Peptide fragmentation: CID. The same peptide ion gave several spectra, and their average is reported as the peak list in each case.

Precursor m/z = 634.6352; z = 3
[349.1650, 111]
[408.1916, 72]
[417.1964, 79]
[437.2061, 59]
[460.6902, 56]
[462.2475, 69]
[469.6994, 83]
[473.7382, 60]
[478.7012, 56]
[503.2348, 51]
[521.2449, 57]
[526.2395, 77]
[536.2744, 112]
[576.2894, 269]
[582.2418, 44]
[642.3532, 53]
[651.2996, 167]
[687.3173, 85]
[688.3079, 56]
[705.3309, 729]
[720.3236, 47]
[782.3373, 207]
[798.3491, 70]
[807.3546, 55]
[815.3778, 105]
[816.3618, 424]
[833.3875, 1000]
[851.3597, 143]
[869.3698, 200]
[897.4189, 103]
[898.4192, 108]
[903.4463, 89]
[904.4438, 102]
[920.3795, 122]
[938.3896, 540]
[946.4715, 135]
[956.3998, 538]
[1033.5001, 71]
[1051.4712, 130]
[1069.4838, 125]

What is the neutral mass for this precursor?
1900.884 Da, from (m/z − 1.00728) × 3.

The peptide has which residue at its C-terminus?
Residue: lysine (K).

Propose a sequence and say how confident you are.
GEIHVDMSSIQENIDSK, 0.99

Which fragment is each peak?
349.1650,y3
462.2475,y4
576.2894,y5
705.3309,y6
833.3875,y7
417.1964,y7(2+)
946.4715,y8
473.7382,y8(2+)
1033.5001,y9
437.2061,b4
536.2744,b5
651.2996,b6
782.3373,b7
869.3698,b8
956.3998,b9
478.7012,b9(2+)
1069.4838,b10
687.3173,y6-H2O
688.3079,y6-NH3
815.3778,y7-H2O
816.3618,y7-NH3
408.1916,y7-H2O(2+)
851.3597,b8-H2O
938.3896,b9-H2O
469.6994,b9-H2O(2+)
1051.4712,b10-H2O
526.2395,b10-H2O(2+)

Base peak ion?
You are looking at y7 at m/z 833.3875, which corresponds to the last 7 residues (QENIDSK), charge 1+.

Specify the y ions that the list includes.
y3, y4, y5, y6, y7, y8 and y9.

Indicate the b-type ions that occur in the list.
b4, b5, b6, b7, b8, b9 and b10.

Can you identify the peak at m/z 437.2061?
m/z 437.2061 represents b4, namely the first 4 residues (GEIH), charge 1+.